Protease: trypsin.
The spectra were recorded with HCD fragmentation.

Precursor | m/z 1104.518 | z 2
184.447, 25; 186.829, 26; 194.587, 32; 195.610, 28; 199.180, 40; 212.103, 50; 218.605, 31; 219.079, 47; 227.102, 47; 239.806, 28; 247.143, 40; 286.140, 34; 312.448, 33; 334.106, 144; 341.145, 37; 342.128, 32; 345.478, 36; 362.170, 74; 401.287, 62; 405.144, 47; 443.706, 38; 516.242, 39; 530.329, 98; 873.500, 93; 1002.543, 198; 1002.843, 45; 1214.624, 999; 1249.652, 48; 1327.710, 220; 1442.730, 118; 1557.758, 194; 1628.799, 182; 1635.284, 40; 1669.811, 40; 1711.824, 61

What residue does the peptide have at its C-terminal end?
Arginine (R)

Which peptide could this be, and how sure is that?
FVDAM(ox)ADDLPDETIEEIIR (high, 99%)

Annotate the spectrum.
401.287 y3; 530.329 y4; 873.500 y7; 1002.543 y8; 1214.624 y10; 1327.710 y11; 1442.730 y12; 1557.758 y13; 1628.799 y14; 247.143 b2; 362.170 b3; 1711.824 y15-CH4SO; 516.242 b5-CH4SO; 219.079 int(AM(ox)); 286.140 int(VDA); 334.106 int(DAM(ox)); 342.128 int(PDE); 405.144 int(DAM(ox)A)

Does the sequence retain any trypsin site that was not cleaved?
Count: 0.

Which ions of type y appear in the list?
y3, y4, y7, y8, y10, y11, y12, y13 and y14.